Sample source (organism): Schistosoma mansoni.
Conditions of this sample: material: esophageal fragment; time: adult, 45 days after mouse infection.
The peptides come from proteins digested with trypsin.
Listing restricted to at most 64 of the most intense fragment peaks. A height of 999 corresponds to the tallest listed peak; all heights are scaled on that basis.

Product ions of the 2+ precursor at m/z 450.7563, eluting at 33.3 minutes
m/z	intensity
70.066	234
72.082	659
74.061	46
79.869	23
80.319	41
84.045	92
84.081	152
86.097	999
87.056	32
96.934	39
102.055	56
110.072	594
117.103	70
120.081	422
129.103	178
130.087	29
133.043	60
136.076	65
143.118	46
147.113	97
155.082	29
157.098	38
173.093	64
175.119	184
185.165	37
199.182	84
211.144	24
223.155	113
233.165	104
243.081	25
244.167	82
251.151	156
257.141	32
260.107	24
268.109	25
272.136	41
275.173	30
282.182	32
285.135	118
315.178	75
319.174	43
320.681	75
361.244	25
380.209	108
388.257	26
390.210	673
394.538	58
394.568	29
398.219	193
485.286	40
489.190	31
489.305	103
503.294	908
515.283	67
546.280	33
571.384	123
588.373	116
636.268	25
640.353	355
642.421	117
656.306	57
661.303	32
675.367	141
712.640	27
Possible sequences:
* LFHLASGR, 99%
Modifications: none; Chemical formula: C41H65N13O10; Precursor mass error: +0.3 ppm; Share of listed intensity explained: 59%; Backbone bonds with an ion: 5 of 7; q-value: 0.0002; Source protein: Adenylate kinase 2 (Smp_061940, A0A3Q0KGQ7)
Peak identities: 175.119 -> y1, 319.174 -> y3, 390.210 -> y4, 503.294 -> y5, 640.353 -> y6, 320.681 -> y6^2, 398.219 -> b3, 485.286 -> y5-18, 380.209 -> b3-18, 233.165 -> a2, 223.155 -> internal-HL-28, 251.151 -> internal-HL, 257.141 -> internal-FH-28, 285.135 -> internal-FH, 86.097 -> L/I immonium, 110.072 -> H immonium, 120.081 -> F immonium